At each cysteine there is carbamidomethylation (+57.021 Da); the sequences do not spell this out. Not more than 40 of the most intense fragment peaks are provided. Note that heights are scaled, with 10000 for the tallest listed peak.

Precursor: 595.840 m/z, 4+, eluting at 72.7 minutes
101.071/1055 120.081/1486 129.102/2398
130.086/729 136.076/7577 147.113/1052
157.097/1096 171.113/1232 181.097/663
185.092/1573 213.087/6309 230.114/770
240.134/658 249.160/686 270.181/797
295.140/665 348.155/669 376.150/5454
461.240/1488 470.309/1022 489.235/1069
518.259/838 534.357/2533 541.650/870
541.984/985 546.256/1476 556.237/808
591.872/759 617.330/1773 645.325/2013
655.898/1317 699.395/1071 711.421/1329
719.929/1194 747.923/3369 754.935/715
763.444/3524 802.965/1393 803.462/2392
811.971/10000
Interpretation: LGVPDYIPSQQDILLARRPTK (0.99)
Chemical formula: C107H178N30O31
Monoisotopic mass: 2379.3274 Da
Bonds covered: 10 of 20
Source protein: Guanine nucleotide-binding protein subunit alpha-13 (Gna13, P27601)
Residues: 184-204
Measured neutral mass: 2379.331 Da
Matched peaks:
* 101.071 = immonium Q
* 129.102 = y(1)-18
* 130.086 = y(1)-17
* 136.076 = immonium Y
* 147.113 = y(1)
* 157.097 = internal GV
* 171.113 = b(2)
* 185.092 = internal PS
* 213.087 = internal PD
* 270.181 = b(3)
* 376.150 = internal PDY
* 461.240 = internal YIPS
* 489.235 = internal PDYI
* 534.357 = y(9)(2+)
* 541.650 = y(14)(3+)
* 541.984 = y(14)(3+) M+1
* 556.237 = internal PSQQD
* 591.872 = y(10)(2+)
* 617.330 = a(6)
* 645.325 = b(6)
* 655.898 = y(11)(2+)
* 711.421 = y(6)-17
* 719.929 = y(12)(2+)
* 754.935 = y(13)-17(2+)
* 763.444 = y(13)(2+)
* 802.965 = y(14)-18(2+)
* 803.462 = y(14)-17(2+)
* 811.971 = y(14)(2+)

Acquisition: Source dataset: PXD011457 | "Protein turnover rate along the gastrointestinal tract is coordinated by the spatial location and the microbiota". Taxonomy: Mus musculus. Epithelial cells were lysed in boiling SDS buffer, digested with LysC by FASP and fractionated by SAX into pH fractions. Mucus samples were prepared by FASP with guanidinium chloride. Analysis was by nanoLC-MS/MS on a Q Exactive. Sample details: fraction: SAX fraction pH 3. Fragmentation = HCD.